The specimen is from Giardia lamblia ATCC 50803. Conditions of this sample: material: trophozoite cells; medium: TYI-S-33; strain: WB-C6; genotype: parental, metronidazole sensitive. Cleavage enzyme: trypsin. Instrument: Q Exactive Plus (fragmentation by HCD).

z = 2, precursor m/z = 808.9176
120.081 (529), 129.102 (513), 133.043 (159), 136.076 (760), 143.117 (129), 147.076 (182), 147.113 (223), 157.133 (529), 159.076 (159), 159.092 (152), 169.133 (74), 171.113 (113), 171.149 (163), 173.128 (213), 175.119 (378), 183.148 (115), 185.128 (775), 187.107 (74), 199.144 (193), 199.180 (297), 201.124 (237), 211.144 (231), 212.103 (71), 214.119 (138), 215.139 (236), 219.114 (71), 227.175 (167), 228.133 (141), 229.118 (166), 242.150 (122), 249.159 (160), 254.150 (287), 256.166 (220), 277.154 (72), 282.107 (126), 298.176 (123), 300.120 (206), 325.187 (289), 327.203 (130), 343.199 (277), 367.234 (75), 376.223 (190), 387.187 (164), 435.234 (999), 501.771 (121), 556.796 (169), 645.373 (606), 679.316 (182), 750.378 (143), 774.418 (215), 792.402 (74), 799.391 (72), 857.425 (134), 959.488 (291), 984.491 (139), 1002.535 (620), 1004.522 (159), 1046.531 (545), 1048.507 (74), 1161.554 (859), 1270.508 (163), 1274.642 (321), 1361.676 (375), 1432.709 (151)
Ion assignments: immonium Y (136.076) | a2 (157.133) | int(AS) (159.076) | int(SL-CO) (173.128) | y1 (175.119) | int(PI-CO) (183.148) | b2 (185.128) | int(SL) (201.124) | int(PI) (211.144) | int(LD) (229.118) | b3 (256.166) | b4-H2O (325.187) | b4 (343.199) | int(ASLD) (387.187) | y3 (435.234) | y5 (645.373) | y6 (774.418) | y8 (959.488) | y9 (1046.531) | y10 (1161.554) | y11 (1274.642) | y12 (1361.676) | y13 (1432.709)
Call: ALASLDSGQEPIPYR
Match confidence: 99%
Alternatives: none in contention
Mods: none
Molecular formula: C71H113N19O24
Calculated monoisotopic mass: 1615.8206 Da
Precursor mass error: +0.0 ppm
Intensity explained: 55%
Bond coverage: 10 of 14
Protein: Uncharacterized protein (GL50803_0010778, A8BJK2)
Location: 525-539
Species: Giardia intestinalis